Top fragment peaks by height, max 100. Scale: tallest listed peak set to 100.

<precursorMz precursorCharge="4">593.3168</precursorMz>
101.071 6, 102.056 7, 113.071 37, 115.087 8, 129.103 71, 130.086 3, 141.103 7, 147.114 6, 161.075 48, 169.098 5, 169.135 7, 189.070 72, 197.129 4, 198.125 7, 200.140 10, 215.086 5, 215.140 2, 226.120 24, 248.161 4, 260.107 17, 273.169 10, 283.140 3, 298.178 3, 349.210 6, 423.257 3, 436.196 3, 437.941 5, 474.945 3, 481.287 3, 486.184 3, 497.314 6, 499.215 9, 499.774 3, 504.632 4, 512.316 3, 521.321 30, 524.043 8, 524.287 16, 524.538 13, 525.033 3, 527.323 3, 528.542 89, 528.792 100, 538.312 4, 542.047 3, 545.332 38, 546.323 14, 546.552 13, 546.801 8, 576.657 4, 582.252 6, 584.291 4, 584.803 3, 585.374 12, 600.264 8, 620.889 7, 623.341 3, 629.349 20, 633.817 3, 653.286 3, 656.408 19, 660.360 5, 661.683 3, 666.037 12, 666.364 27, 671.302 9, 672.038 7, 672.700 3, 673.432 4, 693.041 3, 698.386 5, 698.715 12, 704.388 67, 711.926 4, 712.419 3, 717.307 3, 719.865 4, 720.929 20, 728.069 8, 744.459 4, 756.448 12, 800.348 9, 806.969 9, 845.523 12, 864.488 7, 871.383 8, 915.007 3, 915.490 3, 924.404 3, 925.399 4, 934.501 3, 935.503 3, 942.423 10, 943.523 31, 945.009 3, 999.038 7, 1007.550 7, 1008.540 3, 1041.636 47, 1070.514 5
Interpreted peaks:
- 147.114: y1
- 248.161: y2
- 349.210: y3
- 545.332: y5
- 273.169: y5^2+
- 673.432: y6
- 744.459: y7
- 845.523: y8
- 423.257: y8^2+
- 1041.636: y10
- 521.321: y10^2+
- 585.374: y11^2+
- 620.889: y12^2+
- 656.408: y13^2+
- 437.941: y13^3+
- 720.929: y14^2+
- 756.448: y15^2+
- 504.632: y15^3+
- 806.969: y16^2+
- 538.312: y16^3+
- 864.488: y17^2+
- 576.657: y17^3+
- 915.007: y18^2+
- 943.523: y19^2+
- 629.349: y19^3+
- 1007.550: y20^2+
- 672.038: y20^3+
- 704.388: y21^3+
- 528.542: y21^4+
- 728.069: y22^3+
- 189.070: b2
- 260.107: b3
- 129.103: y1-18
- 130.086: y1-17
- 527.323: y5-18
- 512.316: y10-18^2+
- 711.926: y14-18^2+
- 712.419: y14-17^2+
- 999.038: y20-17^2+
- 161.075: a2
- 141.103: internal-AP-28
- 169.098: internal-AP
- 169.135: internal-PV-28
- 197.129: internal-PV
- 198.125: internal-PQ-28
- 200.140: internal-AK
- 226.120: internal-PQ
- 283.140: internal-PQG
- 298.178: internal-PVT
- 497.314: internal-PVTAK
- 499.215: internal-PQGTD
- 600.264: internal-PQGTDT
- 101.071: Q immonium
- 102.056: E immonium
- 528.792: y21^4+ 13C
Suggested sequence: GMAPQGTDTAEAAKPVTAKPVTTK
Conf.: very high, 99%
Competing matches: n/a
Modified residues: none
Formula: C101H172N28O35S
Precursor error: +5.1 ppm
Share of listed intensity explained: 75%
Bond coverage: 20 of 23
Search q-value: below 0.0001
Protein match: Pyruvate ferredoxin/flavodoxin oxidoreductase protein (DEACI_0623, A0A8S0XV34)
Order not shown by the fragments: G1-M2, P15-V16, P20-V21

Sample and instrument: Sample species: Acididesulfobacillus acetoxydans. The sample: strain: DSM 29876; material: cells; medium: anoxic basal medium with glycerol and yeast extract; time: mid-exponential phase; treatment: nitrate as electron acceptor (20 mM nitrate). Protein digestion was performed with trypsin. Instrument: Orbitrap Exploris 480; fragmentation: HCD.